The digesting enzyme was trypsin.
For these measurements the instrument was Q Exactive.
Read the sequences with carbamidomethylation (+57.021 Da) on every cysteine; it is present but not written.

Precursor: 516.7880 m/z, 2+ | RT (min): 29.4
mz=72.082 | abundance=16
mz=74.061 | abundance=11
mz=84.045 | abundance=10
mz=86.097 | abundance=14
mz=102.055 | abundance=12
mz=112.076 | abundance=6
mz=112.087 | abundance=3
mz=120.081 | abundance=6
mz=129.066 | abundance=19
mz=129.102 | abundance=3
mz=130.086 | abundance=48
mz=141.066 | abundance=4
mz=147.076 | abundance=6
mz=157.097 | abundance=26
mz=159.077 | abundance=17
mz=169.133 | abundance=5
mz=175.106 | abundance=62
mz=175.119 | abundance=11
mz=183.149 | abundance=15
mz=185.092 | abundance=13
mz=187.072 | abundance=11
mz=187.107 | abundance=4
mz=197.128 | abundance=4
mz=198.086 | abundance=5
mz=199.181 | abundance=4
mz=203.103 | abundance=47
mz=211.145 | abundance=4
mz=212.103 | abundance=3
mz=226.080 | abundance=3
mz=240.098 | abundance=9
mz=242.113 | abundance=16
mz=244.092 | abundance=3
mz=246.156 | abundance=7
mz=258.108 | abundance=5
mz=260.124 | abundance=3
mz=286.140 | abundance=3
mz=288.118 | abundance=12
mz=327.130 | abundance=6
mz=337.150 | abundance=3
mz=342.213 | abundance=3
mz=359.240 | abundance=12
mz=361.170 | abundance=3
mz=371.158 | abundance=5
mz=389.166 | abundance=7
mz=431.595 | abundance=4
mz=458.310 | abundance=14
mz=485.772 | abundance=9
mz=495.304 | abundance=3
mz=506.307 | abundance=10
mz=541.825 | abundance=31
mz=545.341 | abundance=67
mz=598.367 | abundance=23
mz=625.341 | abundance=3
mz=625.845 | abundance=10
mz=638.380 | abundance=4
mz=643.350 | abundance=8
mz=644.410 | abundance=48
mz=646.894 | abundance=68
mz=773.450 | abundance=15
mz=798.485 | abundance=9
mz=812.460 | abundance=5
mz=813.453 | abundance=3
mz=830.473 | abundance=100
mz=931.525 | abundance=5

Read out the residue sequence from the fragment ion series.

The precursor's neutral mass is 1031.561 Da, given m/z 516.7880 and charge 2+.

y series (read from the C-terminus; start 19.018, water plus a proton):
y1 175.119: +156.101 = R
y2 246.156: +71.037 = A
y3 359.240: +113.084 = L/I
y4 458.310: +99.070 = V
y5 545.341: +87.031 = S
y6 644.410: +99.069 = V
y7 773.450: +129.040 = E
y8 830.473: +57.023 = G
y9 931.525: +101.052 = T
From the last y ion up to MH+: 101.04 = T

b series | from N-terminus | start H+ (1.007):
b2 203.103: +202.096 = a mass that would fit A + M, or T + T
b3 260.124: +57.021 = G
b4 389.166: +129.042 = E

TTGEVSVLAR, calculated mass 1031.561 Da, is the peptide that was matched. These steps cannot tell L from I.

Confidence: firm
Explained peaks:
  72.082 V immonium
  74.061 a1
  84.045 E-H2O immonium
  86.097 L/I immonium
  102.055 E immonium
  112.087 R-NH3 immonium
  141.066 internal-TG-H2O
  159.077 internal-TG
  175.106 a2
  175.119 y1
  185.092 b2-H2O
  187.072 internal-GE
  187.107 internal-VS
  203.103 b2
  242.113 b3-H2O
  246.156 y2
  260.124 b3
  286.140 internal-GEV
  288.118 internal-TGE
  342.213 y3-NH3
  359.240 y3
  361.170 a4
  371.158 b4-H2O
  389.166 b4
  458.310 y4
  545.341 y5
  644.410 y6
  773.450 y7
  812.460 y8-H2O
  813.453 y8-NH3
  830.473 y8
  931.525 y9